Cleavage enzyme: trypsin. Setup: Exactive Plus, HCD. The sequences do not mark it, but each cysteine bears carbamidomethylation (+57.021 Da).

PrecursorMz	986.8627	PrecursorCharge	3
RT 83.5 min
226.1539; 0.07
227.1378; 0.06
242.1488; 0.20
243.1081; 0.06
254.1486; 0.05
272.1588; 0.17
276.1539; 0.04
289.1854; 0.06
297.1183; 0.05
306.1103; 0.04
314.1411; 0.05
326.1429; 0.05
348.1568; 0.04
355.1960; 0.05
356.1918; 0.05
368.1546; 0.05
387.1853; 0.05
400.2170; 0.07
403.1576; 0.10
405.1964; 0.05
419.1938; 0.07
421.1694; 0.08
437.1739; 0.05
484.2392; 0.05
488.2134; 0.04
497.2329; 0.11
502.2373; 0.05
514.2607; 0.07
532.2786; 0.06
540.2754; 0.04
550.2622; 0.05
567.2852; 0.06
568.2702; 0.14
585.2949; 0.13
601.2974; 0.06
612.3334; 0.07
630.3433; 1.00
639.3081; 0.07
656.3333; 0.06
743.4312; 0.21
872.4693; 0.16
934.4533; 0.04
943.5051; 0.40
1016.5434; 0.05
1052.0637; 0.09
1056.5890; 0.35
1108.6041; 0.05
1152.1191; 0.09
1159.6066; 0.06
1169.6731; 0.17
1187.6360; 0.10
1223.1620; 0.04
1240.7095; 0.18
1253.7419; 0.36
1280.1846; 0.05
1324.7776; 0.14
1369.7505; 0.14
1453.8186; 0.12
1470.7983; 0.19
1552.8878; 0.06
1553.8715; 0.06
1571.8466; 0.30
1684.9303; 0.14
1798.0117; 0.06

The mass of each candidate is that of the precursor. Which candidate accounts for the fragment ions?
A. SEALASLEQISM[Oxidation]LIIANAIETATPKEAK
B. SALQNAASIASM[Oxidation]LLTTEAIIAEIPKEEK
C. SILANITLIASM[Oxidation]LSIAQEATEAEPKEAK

Choose B, SALQNAASIASM[Oxidation]LLTTEAIIAEIPKEEK. Matching the b and y ions to the spectrum gives 0 for A, 26 for B and 0 for C.

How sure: 99%
Peak assignments: 630.3433: y5; 943.5051: y8; 1056.5890: y9; 1571.8466: y14; 743.4312: y6; 242.1488: internal LQ; 1470.7983: y13; 1240.7095: y11; 272.1588: b3; 1169.6731: y10; 872.4693: y7; 1684.9303: y15; 568.2702: b6-17; 1369.7505: y12; 585.2949: b6; 497.2329: b5-17; 1187.6360: y22^2; 1152.1191: y21^2; 1052.0637: y19^2; 514.2607: b5; 400.2170: b4; 612.3334: y5-18; 226.1539: internal PK; 419.1938: internal IASM[Oxidation]; 639.3081: b7-17; 243.1081: internal QN; 567.2852: b6-18; 1798.0117: y16; 656.3333: b7; 1016.5434: y18^2; 484.2392: internal PKEE; 1280.1846: y24^2; 405.1964: y3; 356.1918: internal LQN; 355.1960: internal PKE; 387.1853: y3-18; 254.1486: b3-18; 1108.6041: y20^2; 1223.1620: y23^2; 348.1568: internal SM[Oxidation]L; 276.1539: y2; 306.1103: internal ASM[Oxidation]